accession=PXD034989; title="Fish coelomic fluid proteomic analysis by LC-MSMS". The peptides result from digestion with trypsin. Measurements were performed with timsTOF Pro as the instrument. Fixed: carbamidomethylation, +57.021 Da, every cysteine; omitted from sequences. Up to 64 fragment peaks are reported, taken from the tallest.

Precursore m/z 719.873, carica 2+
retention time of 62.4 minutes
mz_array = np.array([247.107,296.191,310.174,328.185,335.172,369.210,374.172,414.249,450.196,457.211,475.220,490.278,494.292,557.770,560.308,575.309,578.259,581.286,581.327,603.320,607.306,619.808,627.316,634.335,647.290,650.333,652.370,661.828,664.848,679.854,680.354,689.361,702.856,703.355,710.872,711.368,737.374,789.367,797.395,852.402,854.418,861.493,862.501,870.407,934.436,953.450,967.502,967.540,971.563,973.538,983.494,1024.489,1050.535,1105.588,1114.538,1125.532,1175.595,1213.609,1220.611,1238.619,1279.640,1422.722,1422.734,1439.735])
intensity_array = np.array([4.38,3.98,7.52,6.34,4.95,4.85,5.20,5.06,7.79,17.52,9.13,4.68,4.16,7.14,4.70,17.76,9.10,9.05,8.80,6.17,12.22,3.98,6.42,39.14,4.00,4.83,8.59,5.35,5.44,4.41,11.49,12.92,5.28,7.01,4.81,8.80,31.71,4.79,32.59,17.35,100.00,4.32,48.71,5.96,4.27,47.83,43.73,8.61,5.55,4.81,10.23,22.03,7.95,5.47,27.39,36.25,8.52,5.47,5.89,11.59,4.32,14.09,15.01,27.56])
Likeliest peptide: VTLTATDGVCVFR
Probability correct: 99%
Close rivals: none found
Modified residues: only the fixed ones
Formula: C62H103N17O20S
Calculated mass: 1437.7286 Da
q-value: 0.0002
Neutral mass: 1437.731 Da
Order not shown by the fragments: V1-T2, C10-R13
Labelled peaks: {"953.45": "y8", "1125.53": "y10", "737.37": "y6", "1024.49": "y9", "852.40": "y7", "1238.62": "y11", "680.35": "y5", "581.29": "y4", "1220.61": "y11-H2O", "661.83": "y12-NH3(2+)", "710.87": "parent-H2O(2+)", "619.81": "y11(2+)"}